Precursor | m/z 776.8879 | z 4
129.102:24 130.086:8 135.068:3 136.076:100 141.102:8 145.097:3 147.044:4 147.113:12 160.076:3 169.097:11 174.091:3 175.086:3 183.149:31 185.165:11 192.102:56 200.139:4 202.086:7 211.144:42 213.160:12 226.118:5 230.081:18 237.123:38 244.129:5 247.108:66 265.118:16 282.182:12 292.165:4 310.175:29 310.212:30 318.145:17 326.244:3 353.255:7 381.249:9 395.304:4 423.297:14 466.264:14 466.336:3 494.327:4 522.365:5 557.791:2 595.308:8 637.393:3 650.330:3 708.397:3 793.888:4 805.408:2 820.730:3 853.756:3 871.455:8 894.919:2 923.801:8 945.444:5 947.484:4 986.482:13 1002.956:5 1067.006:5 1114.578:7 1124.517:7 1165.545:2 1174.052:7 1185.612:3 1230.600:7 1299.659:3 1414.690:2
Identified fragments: 136.076 [imm. Y]; 247.108 [b2-H2O+]; 211.144 [int. PL]; 237.123 [a2+]; 183.149 [int. PL-CO]; 310.212 [int. PLV]; 310.175 [y2+]; 129.102 [y1-H2O+]; 318.145 [b3-H2O+]; 265.118 [b2+]; 466.264 [y4+]; 423.297 [int. PLVL]; 986.482 [y8+]; 282.182 [int. APL]; 147.113 [y1+]; 213.160 [int. LV]; 185.165 [int. LV-CO]; 169.097 [int. AP]; 381.249 [int. APLV]; 923.801 [y25+++]; 130.086 [y1-NH3+]; 595.308 [y5+]; 871.455 [y7+]; 141.102 [int. AP-CO]; 1124.517 [y20++]; 1230.600 [y22++]; 1114.578 [y9+]; 1174.052 [y21++]; 244.129 [int. DK]; 1002.956 [y18++]; 1067.006 [y19++]; 522.365 [int. PLVLV]; 945.444 [y17++]; 292.165 [y2-H2O+]; 200.139 [int. AK]; 947.484 [y26+++]; 793.888 [y14++]; 708.397 [y6+]; 650.330 [y11++]; 1299.659 [y11+]; 820.730 [y22+++]; 637.393 [int. PLVLVD]; 853.756 [y23+++]; 1185.612 [y10+]; 326.244 [int. LVL]; 894.919 [y16++]; 557.791 [y9++]; 1414.690 [y12+]; 1165.545 [y21-NH3++]
ID: YTAPLVLVDKDTSDATDNAKDYIEGVYK
Assignment confidence: 0.99
Modified residues: none
Calculated monoisotopic mass: 3103.5237 Da
Share of listed intensity explained: 84%
Bonds covered: 22 of 27
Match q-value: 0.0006

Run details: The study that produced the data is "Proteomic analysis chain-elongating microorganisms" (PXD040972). The sample: organism: Clostridium kluyveri-dominated enrichment culture; material: cell pellet; medium: mineral medium. Peptides were produced with trypsin as the protease. Instrument and fragmentation method: Q Exactive, HCD.